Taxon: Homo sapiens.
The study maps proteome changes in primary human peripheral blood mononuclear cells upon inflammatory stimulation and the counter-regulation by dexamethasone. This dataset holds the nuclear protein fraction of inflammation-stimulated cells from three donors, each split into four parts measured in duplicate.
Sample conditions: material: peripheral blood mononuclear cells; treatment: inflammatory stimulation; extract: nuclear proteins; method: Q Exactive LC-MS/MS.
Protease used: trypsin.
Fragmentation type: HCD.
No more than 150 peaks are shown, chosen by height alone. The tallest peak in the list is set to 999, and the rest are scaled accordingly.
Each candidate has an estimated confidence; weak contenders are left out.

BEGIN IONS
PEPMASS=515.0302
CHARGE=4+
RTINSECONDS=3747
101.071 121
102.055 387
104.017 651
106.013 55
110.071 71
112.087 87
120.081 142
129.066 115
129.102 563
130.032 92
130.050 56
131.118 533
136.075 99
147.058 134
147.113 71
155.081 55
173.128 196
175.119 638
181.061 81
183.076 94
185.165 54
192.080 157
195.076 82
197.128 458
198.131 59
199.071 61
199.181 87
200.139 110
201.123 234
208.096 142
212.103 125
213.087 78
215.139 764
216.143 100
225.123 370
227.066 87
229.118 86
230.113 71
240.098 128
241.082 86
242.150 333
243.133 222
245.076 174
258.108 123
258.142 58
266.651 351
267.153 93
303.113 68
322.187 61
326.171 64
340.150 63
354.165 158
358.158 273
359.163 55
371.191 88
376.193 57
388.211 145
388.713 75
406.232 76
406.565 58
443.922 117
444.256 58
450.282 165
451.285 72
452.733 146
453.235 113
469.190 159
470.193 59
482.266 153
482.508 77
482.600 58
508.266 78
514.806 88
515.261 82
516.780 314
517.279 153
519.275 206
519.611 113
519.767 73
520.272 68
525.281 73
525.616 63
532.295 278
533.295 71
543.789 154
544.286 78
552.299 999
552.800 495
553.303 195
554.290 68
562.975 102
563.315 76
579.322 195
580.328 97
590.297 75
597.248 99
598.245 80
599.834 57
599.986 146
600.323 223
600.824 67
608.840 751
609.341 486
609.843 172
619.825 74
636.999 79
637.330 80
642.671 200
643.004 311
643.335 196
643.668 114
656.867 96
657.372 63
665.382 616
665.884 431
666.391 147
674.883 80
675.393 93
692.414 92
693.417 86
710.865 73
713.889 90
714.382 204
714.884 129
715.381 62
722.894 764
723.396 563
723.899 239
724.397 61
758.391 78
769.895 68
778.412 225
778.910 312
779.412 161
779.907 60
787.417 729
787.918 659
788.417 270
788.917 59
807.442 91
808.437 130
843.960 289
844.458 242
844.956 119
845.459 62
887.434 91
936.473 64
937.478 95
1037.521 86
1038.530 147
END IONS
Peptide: IQELEDLLAKEKDNSRR
ID confidence: 99%
Next best: n/a
Molecular formula: C86H149N27O31; Mass error: +0.2 ppm; Organism: Homo sapiens; Precursor neutral mass: 2056.092 Da; Stretches of unproven order: I1-Q2, K12-D13, N14-R16
Fragment ions: [(175.119, "y1"), (532.295, "y4"), (266.651, "y4^2"), (388.211, "y6^2"), (452.733, "y7^2"), (516.780, "y8^2"), (552.299, "y9^2"), (608.840, "y10^2"), (406.232, "y10^3"), (665.382, "y11^2"), (443.922, "y11^3"), (722.894, "y12^2"), (482.266, "y12^3"), (787.417, "y13^2"), (525.281, "y13^3"), (843.960, "y14^2"), (562.975, "y14^3"), (242.150, "b2"), (371.191, "b3"), (758.391, "y6-NH3"), (887.434, "y7-NH3"), (508.266, "y8-NH3^2"), (543.789, "y9-NH3^2"), (599.834, "y10-H2O^2"), (600.323, "y10-NH3^2"), (656.867, "y11-NH3^2"), (713.889, "y12-H2O^2"), (714.382, "y12-NH3^2"), (778.412, "y13-H2O^2"), (778.910, "y13-NH3^2"), (225.123, "b2-NH3"), (354.165, "b3-NH3"), (937.478, "b8-NH3"), (200.139, "int(AK)"), (201.123, "int(DL-CO)"), (215.139, "int(EL-CO)"), (227.066, "int(ED-H2O)"), (229.118, "int(DL)"), (230.113, "int(QE-CO)"), (240.098, "int(QE-H2O)"), (243.133, "int(EL)"), (245.076, "int(ED)"), (258.108, "int(QE)"), (258.142, "int(KE)"), (340.150, "int(LED-H2O)"), (358.158, "int(LED)"), (101.071, "imm. Q"), (102.055, "imm. E"), (112.087, "imm. R-NH3"), (216.143, "int(EL-CO) M+1"), (267.153, "y4^2 M+1"), (359.163, "int(LED) M+1"), (388.713, "y6^2 M+1"), (406.565, "y10^3 M+1"), (444.256, "y11^3 M+1"), (453.235, "y7^2 M+1"), (482.600, "y12^3 M+1"), (517.279, "y8^2 M+1"), (525.616, "y13^3 M+1"), (533.295, "y4 M+1"), (544.286, "y9-NH3^2 M+1"), (552.800, "y9^2 M+1"), (553.303, "y9^2 M+2"), (600.824, "y10-NH3^2 M+1"), (609.341, "y10^2 M+1"), (609.843, "y10^2 M+2"), (657.372, "y11-NH3^2 M+1"), (665.884, "y11^2 M+1"), (666.391, "y11^2 M+2"), (714.884, "y12-NH3^2 M+1"), (715.381, "y12-NH3^2 M+2"), (723.396, "y12^2 M+1"), (723.899, "y12^2 M+2"), (724.397, "y12^2 M+3"), (779.412, "y13-NH3^2 M+1"), (779.907, "y13-NH3^2 M+2"), (787.918, "y13^2 M+1"), (788.417, "y13^2 M+2"), (788.917, "y13^2 M+3"), (844.458, "y14^2 M+1"), (844.956, "y14^2 M+2"), (845.459, "y14^2 M+3")]